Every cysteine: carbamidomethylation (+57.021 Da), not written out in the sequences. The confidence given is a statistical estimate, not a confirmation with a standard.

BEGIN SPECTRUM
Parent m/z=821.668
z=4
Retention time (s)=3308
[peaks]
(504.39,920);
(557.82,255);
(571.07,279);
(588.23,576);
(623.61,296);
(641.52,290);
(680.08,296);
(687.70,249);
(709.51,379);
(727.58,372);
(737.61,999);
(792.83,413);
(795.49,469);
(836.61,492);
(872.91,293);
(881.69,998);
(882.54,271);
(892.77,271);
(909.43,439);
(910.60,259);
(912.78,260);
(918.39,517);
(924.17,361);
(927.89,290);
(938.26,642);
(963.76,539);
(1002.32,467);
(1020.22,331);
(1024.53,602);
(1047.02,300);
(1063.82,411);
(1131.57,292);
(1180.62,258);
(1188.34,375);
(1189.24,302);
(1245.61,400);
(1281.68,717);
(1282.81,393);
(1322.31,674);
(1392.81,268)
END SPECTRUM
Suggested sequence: LRDKLTPNGYSLDQCIQTGVDNPGHPFIK
Posterior probability: 0.99
Theoretical neutral mass: 3282.6455 Da
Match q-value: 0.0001
Source protein: Creatine kinase S-type, mitochondrial (CKMT2, P11009)
Protein positions: 76-104
Protein's organism: Gallus gallus
Observed mass: 3282.643 Da
Order taken from the database: L1-T6, P7-Y10, Q14-C15, G19-V20, P23-G24, P26-K29
Fragment assignments: 504.39 = y4 | 795.49 = y7 +PGH | 909.43 = y8 +N | 1024.53 = y9 +D | 1180.62 = y11 +GV | 1281.68 = y12 +T | 963.76 = y17^2 | 1020.22 = y18^2 +L | 1063.82 = y19^2 +S | 727.58 = b6 | 623.61 = b11^2 | 680.08 = b12^2 +L | 737.61 = b13^2 +D | 881.69 = b15^2 +QC | 588.23 = b15^3 | 938.26 = b16^2 +I | 1002.32 = b17^2 +Q | 1188.34 = b21^2 | 1322.31 = b24^2 +NPG | 927.89 = b25^3 +H | 1392.81 = y13-NH3 | 571.07 = b10-H2O^2 | 641.52 = y5 or y12^2 | 709.51 = y19^3 or b6-H2O | 872.91 = b15-NH3^2 or b15-H2O^2 | 910.60 = y8 iso1 | 1282.81 = y12 iso1

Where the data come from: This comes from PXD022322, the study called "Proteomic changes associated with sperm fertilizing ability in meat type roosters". This one is from Gallus gallus. Sample conditions: material: spermatozoa. The proteins underwent trypsin digestion. Note that the instrument was LTQ Orbitrap Velos. Low-resolution MS/MS; allow 0.5 m/z on fragment masses.